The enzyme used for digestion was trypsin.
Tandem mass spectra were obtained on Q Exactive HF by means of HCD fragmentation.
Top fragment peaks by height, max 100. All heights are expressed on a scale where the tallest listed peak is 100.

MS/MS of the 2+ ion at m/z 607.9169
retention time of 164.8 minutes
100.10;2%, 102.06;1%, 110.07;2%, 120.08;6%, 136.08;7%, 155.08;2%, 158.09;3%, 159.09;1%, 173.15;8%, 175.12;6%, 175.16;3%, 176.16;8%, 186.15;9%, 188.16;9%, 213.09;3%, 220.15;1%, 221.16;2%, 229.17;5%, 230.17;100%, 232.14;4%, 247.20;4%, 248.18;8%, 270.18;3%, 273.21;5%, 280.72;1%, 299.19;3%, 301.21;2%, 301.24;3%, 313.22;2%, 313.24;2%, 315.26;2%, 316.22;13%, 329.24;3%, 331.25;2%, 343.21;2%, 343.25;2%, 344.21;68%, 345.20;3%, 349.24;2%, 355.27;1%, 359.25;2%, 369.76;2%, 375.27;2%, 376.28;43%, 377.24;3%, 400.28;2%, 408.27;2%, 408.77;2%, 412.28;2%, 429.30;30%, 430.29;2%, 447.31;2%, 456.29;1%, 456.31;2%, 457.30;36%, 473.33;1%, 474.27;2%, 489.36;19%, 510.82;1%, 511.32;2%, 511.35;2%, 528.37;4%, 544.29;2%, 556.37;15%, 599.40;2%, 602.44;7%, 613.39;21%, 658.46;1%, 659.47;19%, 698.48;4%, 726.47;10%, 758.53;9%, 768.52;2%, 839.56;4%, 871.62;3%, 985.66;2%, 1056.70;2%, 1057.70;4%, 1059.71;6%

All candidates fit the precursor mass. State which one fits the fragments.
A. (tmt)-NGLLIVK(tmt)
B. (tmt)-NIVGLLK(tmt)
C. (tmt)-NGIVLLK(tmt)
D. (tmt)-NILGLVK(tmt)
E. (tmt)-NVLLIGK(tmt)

(tmt)-NIVGLLK(tmt), listed as B.

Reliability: 99%
Matched peaks:
376.28: y1
489.36: y2
602.44: y3
659.47: y4
758.53: y5
871.62: y6
344.21: b1
457.30: b2
556.37: b3
613.39: b4
726.47: b5
839.56: b6
359.25: y1-NH3
316.22: a1
429.30: a2
528.37: a3
698.48: a5
599.40: precursor-NH3++
270.18: int IVG
230.17: tag ion